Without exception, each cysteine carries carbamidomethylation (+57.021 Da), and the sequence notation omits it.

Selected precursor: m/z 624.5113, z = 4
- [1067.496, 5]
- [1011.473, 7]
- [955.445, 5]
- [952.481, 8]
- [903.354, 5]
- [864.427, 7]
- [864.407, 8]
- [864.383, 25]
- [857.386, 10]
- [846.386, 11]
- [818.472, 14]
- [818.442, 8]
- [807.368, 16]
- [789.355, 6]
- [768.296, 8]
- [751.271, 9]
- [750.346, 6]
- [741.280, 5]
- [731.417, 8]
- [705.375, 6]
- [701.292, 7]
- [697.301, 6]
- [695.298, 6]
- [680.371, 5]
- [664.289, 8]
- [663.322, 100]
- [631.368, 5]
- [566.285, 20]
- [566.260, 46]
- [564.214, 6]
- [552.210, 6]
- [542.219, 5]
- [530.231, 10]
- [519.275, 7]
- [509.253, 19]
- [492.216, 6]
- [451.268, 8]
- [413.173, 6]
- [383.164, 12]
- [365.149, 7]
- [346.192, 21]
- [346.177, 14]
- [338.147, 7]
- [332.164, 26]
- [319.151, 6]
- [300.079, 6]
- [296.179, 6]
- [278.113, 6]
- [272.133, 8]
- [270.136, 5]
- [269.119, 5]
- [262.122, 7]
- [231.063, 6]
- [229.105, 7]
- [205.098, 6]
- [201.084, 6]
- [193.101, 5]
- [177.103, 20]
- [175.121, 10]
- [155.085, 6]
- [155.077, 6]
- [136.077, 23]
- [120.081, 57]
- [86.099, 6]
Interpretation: GFGDGYNGYGGGPGGGNFGGSPGYGGGR (0.90)
PTMs: none | Chemical formula: C108H143N33O37 | Theoretical neutral mass: 2494.0323 Da | Mass error: -6.5 ppm | Matched intensity: 59% | Backbone bonds with an ion: 12 of 27 | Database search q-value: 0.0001 | Protein match: Heterogeneous nuclear ribonucleoproteins A2/B1 (HNRNPA2B1, P22626) | Location: 239-266 | Taxon: Homo sapiens | Precursor neutral mass: 2494.016 Da
Fragment annotation:
- y1, 175.121
- y4, 346.177
- y5, 509.253
- y6, 566.260
- y7, 663.322
- y7++, 332.164
- y8, 750.346
- y9, 807.368
- y10, 864.407
- y11, 1011.473
- y20++, 864.383
- b2, 205.098
- b3, 262.122
- b8, 768.296
- y3-NH3, 272.133
- y5-NH3, 492.216
- y9-H2O, 789.355
- y10-H2O, 846.386
- b8-NH3, 751.271
- a2, 177.103
- int YN, 278.113
- immonium F, 120.081
- immonium Y, 136.077

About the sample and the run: organism=Homo sapiens. Digestion was done with trypsin. Recorded on TripleTOF 5600.